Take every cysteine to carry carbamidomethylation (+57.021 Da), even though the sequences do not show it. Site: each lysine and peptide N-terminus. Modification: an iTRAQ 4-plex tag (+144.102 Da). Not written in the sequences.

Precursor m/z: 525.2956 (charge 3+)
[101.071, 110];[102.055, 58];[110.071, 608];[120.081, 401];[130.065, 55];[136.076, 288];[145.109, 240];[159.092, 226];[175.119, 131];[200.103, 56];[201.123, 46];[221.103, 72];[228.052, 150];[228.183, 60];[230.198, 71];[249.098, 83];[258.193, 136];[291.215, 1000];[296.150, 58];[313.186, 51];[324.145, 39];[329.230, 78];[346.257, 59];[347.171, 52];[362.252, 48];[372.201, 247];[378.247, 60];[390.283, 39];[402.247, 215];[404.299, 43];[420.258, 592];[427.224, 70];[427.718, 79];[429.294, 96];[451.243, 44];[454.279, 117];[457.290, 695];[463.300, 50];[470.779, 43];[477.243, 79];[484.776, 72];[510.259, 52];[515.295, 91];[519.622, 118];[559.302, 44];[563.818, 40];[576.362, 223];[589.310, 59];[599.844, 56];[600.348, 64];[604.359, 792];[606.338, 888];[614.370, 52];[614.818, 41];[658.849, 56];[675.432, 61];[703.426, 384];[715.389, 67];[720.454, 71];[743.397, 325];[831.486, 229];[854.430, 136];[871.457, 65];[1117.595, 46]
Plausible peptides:
#1 LAQFVQHWEK: 99%
Mods: only the fixed ones
Calculated monoisotopic mass: 1572.8656 Da
Backbone bonds with an ion: 9 of 9
Source protein: Spectrin alpha chain, erythrocytic 1 (Spta1, P08032)
Residues: 1792-1801
Measured neutral mass: 1572.865 Da
Peak assignments: 291.22 is y1; 420.26 is y2; 606.34 is y3; 743.40 is y4; 372.20 is y4^2; 871.46 is y5; 1117.60 is y7; 559.30 is y7^2; 658.85 is y9^2; 258.19 is b1; 329.23 is b2; 457.29 is b3; 604.36 is b4; 703.43 is b5; 831.49 is b6; 484.78 is b7^2; 402.25 is y2-H2O; 589.31 is y3-NH3; 854.43 is y5-NH3; 427.22 is y5-H2O^2; 427.72 is y5-NH3^2; 614.82 is y8-NH3^2; 230.20 is a1; 429.29 is a3; 576.36 is a4; 675.43 is a5; 519.62 is prec-NH3^3; 200.10 is internal-AQ; 296.15 is internal-HW-CO; 324.15 is internal-HW; 347.17 is internal-AQF; 101.07 is Q immonium; 102.06 is E immonium; 110.07 is H immonium; 120.08 is F immonium; 159.09 is W immonium; 145.11 is whole tag

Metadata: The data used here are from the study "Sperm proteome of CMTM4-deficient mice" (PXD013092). Source species: Mus musculus. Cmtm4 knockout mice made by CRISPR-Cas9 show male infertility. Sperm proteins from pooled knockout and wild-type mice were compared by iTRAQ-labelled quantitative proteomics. Protein cleavage by trypsin. Measured on Q Exactive.